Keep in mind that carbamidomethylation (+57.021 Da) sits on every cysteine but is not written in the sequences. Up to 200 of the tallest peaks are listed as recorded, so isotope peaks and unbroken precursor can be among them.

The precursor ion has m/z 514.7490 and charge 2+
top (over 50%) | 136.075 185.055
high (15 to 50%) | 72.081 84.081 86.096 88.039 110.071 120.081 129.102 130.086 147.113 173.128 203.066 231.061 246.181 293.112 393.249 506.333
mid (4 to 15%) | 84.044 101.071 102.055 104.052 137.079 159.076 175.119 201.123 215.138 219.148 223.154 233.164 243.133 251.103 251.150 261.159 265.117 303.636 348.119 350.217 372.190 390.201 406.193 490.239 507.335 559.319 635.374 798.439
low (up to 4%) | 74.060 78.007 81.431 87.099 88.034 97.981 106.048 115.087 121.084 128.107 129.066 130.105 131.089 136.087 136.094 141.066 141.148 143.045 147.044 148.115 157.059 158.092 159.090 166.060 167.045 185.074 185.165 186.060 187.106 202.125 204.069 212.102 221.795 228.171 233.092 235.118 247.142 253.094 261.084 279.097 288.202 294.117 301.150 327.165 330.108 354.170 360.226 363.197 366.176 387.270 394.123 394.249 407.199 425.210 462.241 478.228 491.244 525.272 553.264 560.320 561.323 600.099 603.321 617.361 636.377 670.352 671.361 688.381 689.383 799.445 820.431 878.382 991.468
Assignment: DDYEIFVK (confident)
Calculated mass: 1027.4862 Da; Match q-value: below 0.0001; Source protein: Protein SON (SON, P18583); Protein positions: 1788-1795; Organism: Homo sapiens; Precursor neutral mass: 1027.483 Da; Order taken from the database: none
Peak labels:
  136.075 immonium Y
  86.096 immonium L/I
  147.113 y1
  203.066 a2
  88.039 a1
  72.081 immonium V
  120.081 immonium F
  246.181 y2
  130.086 y1-NH3
  129.102 y1-H2O
  293.112 int YE
  393.249 y3
  231.061 b2
  84.081 immonium K-NH3
  506.333 y4
  84.044 immonium E-H2O
  635.374 y5
  261.159 int IF
  798.439 y6
  251.103 int DY-CO
  243.133 int EI
  390.201 int EIF
  233.164 int IF-CO
  137.079 immonium Y isotope
  219.148 int FV-CO
  265.117 int YE-CO
  372.190 int EIF-H2O
  102.055 immonium E
  215.138 int EI-CO
  507.335 y4 isotope
  617.361 y5-H2O
  394.249 y3 isotope
  799.445 y6 isotope
  247.142 int FV
  636.377 y5 isotope
  360.226 int IFV
  279.097 int DY
  228.171 y2-H2O
  204.069 a2 isotope
  394.123 b3
  553.264 int YEIF
  148.115 y1 isotope
  294.117 int YE isotope
  130.105 y1-H2O isotope
  87.099 immonium L/I isotope
  121.084 immonium F isotope
  131.089 y1-NH3 isotope

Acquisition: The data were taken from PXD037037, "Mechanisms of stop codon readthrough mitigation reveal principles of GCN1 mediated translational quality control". Species in the dataset: Caenorhabditis elegans and Homo sapiens. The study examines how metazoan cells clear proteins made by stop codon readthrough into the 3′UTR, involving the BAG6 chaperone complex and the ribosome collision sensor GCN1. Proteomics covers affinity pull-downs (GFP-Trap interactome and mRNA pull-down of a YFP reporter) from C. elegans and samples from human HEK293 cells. The sample was digested using trypsin. Instrument: Q Exactive HF; fragmentation: HCD.